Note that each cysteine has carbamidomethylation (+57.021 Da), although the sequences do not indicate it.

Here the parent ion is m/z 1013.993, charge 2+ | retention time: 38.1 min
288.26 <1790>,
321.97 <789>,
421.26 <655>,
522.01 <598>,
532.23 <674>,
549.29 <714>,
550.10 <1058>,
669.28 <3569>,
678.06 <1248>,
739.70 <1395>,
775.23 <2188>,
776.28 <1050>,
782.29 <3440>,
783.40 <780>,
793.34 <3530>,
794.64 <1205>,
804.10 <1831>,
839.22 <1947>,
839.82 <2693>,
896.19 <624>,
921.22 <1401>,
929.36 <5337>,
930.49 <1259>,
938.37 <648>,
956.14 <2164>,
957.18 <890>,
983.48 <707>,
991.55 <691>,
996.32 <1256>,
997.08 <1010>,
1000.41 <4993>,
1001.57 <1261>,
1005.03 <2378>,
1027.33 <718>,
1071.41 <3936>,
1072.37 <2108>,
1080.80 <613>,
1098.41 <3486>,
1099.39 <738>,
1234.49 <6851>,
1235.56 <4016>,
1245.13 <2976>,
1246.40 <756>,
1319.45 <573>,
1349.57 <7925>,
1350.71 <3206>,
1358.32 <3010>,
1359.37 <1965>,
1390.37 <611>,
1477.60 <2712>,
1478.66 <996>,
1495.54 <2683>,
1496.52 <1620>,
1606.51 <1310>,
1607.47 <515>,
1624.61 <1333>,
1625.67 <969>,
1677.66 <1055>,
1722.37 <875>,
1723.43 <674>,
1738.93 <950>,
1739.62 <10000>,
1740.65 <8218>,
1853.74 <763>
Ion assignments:
- 288.26: y2+ +LR
- 669.28: y5+ +HED
- 782.29: y6+ +L
- 929.36: y7+ +F
- 1000.41: y8+ +A
- 1071.41: y9+ +A
- 1234.49: y10+ +Y
- 1349.57: y11+ +D
- 1477.60: y12+ +K
- 1677.66: y14+ +AE
- 839.82: y14++
- 921.22: y15++ +Y
- 421.26: b3+ +WYA
- 550.10: b4+ +E
- 678.06: b5+ +K
- 793.34: b6+ +D
- 956.14: b7+ +Y
- 1027.33: b8+ +A
- 1098.41: b9+ +A
- 1495.54: b12+ +FLH
- 1624.61: b13+ +E
- 1739.62: b14+ +D
- 983.48: y8-NH3+
- 775.23: b6-H2O+
- 938.37: b7-H2O+
- 321.97: a2+
- 522.01: a4+
- 1606.51: b13-H2O+ or y13+
- 1005.03: precursor-H2O++
- 783.40: y6+ isotope
- 930.49: y7+ isotope
- 957.18: b7+ isotope
- 1001.57: y8+ isotope
- 1072.37: y9+ isotope
- 1099.39: b9+ isotope
- 1235.56: y10+ isotope
- 1350.71: y11+ isotope
- 1478.66: y12+ isotope
- 1496.52: b12+ isotope
- 1625.67: b13+ isotope
- 1740.65: b14+ isotope
Candidate: WYAEKDYAAFLHEDLR - confident, 99%
Modified residues: none | Molecular formula: C95H131N23O27 | Intensity explained: 80% | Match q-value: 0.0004 | Precursor neutral mass: 2025.971 Da | Order taken from the database: L15-R16

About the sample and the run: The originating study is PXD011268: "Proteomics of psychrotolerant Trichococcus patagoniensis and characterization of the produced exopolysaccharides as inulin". Sample from Trichococcus patagoniensis. Experimental condition: strain: DSM 18806T; material: cells; treatment: growth at 30 °C; extract: French press lysate, in-gel tryptic digest; fraction: gel slice c. Proteins were proteolysed with trypsin. Instrument and fragmentation method: LTQ Orbitrap, CID. Low-resolution MS/MS; allow 0.5 m/z on fragment masses.